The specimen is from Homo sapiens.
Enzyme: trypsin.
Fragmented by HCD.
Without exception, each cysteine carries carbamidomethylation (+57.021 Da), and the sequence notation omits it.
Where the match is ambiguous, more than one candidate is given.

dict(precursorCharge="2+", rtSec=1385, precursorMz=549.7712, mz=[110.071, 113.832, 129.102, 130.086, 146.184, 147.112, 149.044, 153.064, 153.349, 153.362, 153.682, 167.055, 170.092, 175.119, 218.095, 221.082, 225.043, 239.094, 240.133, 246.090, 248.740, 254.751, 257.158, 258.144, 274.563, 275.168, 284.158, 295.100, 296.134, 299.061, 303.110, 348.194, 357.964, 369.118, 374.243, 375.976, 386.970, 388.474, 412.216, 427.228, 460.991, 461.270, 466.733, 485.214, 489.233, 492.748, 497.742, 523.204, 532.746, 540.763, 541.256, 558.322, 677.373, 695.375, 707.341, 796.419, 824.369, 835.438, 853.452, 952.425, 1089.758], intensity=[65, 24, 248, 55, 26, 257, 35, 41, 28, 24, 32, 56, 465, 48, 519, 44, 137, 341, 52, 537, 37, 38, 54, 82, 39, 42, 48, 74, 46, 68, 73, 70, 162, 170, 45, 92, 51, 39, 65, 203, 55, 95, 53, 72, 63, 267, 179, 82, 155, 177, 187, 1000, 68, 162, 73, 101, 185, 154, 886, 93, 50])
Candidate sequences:
1. NMGTHPSVQK, probability 99%
Precursor error: -0.8 ppm | Share of listed intensity explained: 66% | From protein: Alpha-protein kinase 1 (ALPK1, Q96QP1) | Protein's organism: Homo sapiens | Order not fixed by the main ion series: S7-V8
Explained peaks: 110.071 H immonium, 129.102 y1-H2O, 130.086 y1-NH3, 147.112 y1, 218.095 a2, 246.090 b2, 257.158 y2-H2O, 258.144 y2-NH3, 275.168 y2, 284.158 internal-PSV, 296.134 internal-GTH, 303.110 b3, 348.194 y6²⁺, 412.216 internal-PSVQ, 427.228 y8²⁺, 461.270 y4, 492.748 y9²⁺, 523.204 b5-H2O, 540.763 prec-H2O²⁺, 541.256 prec-NH3²⁺, 558.322 y5, 677.373 y6-H2O, 695.375 y6, 824.369 b8, 835.438 y8-H2O, 853.452 y8, 952.425 b9